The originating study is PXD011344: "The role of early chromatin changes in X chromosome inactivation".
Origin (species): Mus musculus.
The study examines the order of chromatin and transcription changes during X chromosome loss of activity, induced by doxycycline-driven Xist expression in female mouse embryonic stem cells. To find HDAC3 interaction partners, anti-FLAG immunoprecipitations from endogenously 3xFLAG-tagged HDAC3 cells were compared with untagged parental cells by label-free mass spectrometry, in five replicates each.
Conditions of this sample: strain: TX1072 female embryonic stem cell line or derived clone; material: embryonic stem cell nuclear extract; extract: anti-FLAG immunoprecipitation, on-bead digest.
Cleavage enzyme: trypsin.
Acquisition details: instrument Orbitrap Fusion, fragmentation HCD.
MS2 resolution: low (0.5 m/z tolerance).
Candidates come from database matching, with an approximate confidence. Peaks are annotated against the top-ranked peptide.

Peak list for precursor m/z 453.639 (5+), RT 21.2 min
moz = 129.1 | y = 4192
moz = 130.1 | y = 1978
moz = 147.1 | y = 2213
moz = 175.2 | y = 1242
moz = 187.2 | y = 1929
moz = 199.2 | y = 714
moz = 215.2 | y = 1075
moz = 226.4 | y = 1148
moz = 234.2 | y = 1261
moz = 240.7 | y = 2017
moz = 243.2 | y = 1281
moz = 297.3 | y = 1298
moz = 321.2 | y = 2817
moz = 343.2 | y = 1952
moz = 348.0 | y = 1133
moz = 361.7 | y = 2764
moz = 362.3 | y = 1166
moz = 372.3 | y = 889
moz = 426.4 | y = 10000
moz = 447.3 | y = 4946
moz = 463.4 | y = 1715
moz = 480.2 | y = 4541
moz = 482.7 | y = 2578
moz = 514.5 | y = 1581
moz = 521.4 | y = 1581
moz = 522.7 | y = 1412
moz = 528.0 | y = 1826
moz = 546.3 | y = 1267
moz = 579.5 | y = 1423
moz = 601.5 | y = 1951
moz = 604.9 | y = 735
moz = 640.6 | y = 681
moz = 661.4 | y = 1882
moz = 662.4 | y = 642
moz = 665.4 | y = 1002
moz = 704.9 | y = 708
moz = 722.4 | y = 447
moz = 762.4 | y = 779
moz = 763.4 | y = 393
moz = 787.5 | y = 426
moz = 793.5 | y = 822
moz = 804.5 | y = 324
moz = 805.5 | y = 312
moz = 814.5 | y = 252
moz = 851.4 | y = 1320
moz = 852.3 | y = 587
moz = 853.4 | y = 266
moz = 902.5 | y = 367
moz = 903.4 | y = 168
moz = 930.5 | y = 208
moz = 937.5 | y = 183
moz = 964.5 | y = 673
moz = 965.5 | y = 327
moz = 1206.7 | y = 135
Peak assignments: 147.1 (y1 +K), 234.2 (y2 +S), 321.2 (y3 +S), 665.4 (y7), 793.5 (y8 +K), 930.5 (y9 +H), 343.2 (b3 +RAD), 480.2 (b4 +H), 240.7 (b4++), 297.3 (b5++ +L), 722.4 (b6 +E), 361.7 (b6++), 851.4 (b7 +E), 426.4 (b7++), 964.5 (b8 +L), 482.7 (b8++), 1206.7 (b10 +LE), 129.1 (a1 or y1-H2O), 521.4 (y5 or y10-NH3++), 852.3 (b7 M+1), 965.5 (b8 M+1)
Possible identities:
* RADHLEELLEQHKGSSLSSK | 99%
Modified residues: none
Calculated mass: 2263.1557 Da
Intensity explained: 54%
Backbone bonds with an ion: 13 of 19
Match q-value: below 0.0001
Protein: Centrosomal protein of 131 kDa (Cep131, Q62036)